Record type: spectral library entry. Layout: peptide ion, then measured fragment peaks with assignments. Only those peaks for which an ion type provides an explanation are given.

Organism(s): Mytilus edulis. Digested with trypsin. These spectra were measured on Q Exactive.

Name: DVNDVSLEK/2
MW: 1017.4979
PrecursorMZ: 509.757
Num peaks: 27
72.08 33 immonium V
84.04 16 immonium E-H2O
84.08 57 immonium K-NH3
86.10 64 immonium L/I
87.06 6 immonium N
88.04 11 a1
101.11 4 immonium K
102.05 11 immonium E
129.10 65 y1-H2O
130.09 10 y1-NH3
147.11 19 y1
173.13 4 internal-SL-CO
187.11 100 a2
201.12 6 internal-SL
215.10 10 b2
215.14 5 internal-LE-CO
230.08 10 internal-ND
243.13 5 internal-LE
258.14 10 y2-H2O
276.15 8 y2
329.15 9 b3
389.24 6 y3
476.27 17 y4
575.34 8 y5
690.36 11 y6
787.39 7 y7-NH3
804.41 24 y7
Estimated probability: 0.99

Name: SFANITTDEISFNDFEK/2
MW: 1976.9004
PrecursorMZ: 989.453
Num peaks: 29
147.11 6 y1
186.09 12 internal-AN
200.14 8 internal-NI-CO
207.11 100 a2
228.13 10 internal-NI
235.11 56 b2
243.13 6 internal-EI
245.08 8 internal-DE
258.14 6 y2-H2O
288.13 6 b3-H2O
306.14 25 b3
349.15 6 internal-SFN
377.14 8 internal-FND
420.19 28 b4
423.22 24 y3
464.18 7 internal-SFND
516.25 7 b5-NH3
533.27 25 b5
652.29 24 y5
799.36 23 y6
868.37 8 y7-H2O
886.39 82 y7
999.49 36 y8
1128.52 21 y9
1243.54 28 y10
1344.59 39 y11
1445.64 83 y12
1558.72 11 y13
1672.76 11 y14
Estimated probability: 0.99

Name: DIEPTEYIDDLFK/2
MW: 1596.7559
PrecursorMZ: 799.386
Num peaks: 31
120.08 18 immonium F
129.10 12 y1-H2O
130.09 4 y1-NH3
136.08 13 immonium Y
147.11 9 y1
171.11 7 internal-PT-CO
181.10 9 internal-PT-H2O
199.11 7 internal-PT
201.12 100 a2
213.09 3 internal-TE-H2O
229.12 24 b2
231.10 7 internal-TE
261.16 3 internal-LF
294.18 10 y2
310.14 9 internal-EPT-H2O
328.15 7 internal-EPT
344.14 7 internal-IDD
407.26 7 y3
491.21 9 internal-PTEY
522.29 12 y4
604.30 3 internal-PTEYI
620.81 9 y10++
637.31 20 y5
719.32 3 internal-PTEYID
750.40 18 y6
913.46 25 y7
1042.51 17 y8
1143.56 21 y9
1240.60 42 y10
1351.63 4 y11-H2O
1369.65 2 y11
Estimated probability: 0.99

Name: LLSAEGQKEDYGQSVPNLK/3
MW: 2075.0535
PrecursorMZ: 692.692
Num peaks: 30
147.11 8 y1
159.08 14 internal-SA
187.07 13 internal-EG
199.18 42 a2
201.12 3 internal-LS
212.10 21 internal-PN
227.18 13 b2
242.19 3 y2-H2O
258.11 10 internal-AEG
260.20 9 y2
296.20 3 b3-H2O
314.21 5 b3
325.19 14 internal-PNL
357.21 8 y3-NH3
374.24 9 y3
384.22 3 y7-H2O++
454.26 10 y4-NH3
471.29 100 y4
570.36 6 y5
657.39 13 y6
842.48 12 y8
881.93 2 y16++
916.94 3 y17-NH3++
925.45 15 y17++
925.95 20 y17++ M+1
1005.54 6 y9
1120.55 8 y10
1249.61 12 y11
1377.70 5 y12
1378.70 7 y12 M+1
Estimated probability: 0.99

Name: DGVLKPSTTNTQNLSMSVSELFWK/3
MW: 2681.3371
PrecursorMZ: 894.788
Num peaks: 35
201.12 9 internal-LS
228.13 7 internal-NL
242.19 31 internal-LK
244.13 18 a3
272.12 94 b3
306.16 8 internal-FW-CO
330.17 20 internal-SEL
333.19 41 y2
334.15 8 internal-FW
344.16 7 internal-NTQ
385.21 42 b4
429.23 7 internal-VSEL
480.26 53 y3
548.79 7 b11-H2O++
557.79 10 b11++
593.34 27 y4
602.28 9 internal-PSTTNT
612.81 7 b12-H2O++
678.83 9 b13++
712.34 7 y12-NH3++
735.38 20 b14++
809.42 53 y6
899.48 28 b9
908.49 26 y7
995.52 64 y8
996.51 35 b10-NH3
1013.52 25 b10
1096.56 9 b11-H2O
1108.54 10 y9-H2O
1126.55 45 y9
1213.59 100 y10
1242.65 9 b12
1326.67 18 y11
1423.68 7 y12-NH3
1440.72 30 y12
Estimated probability: 0.99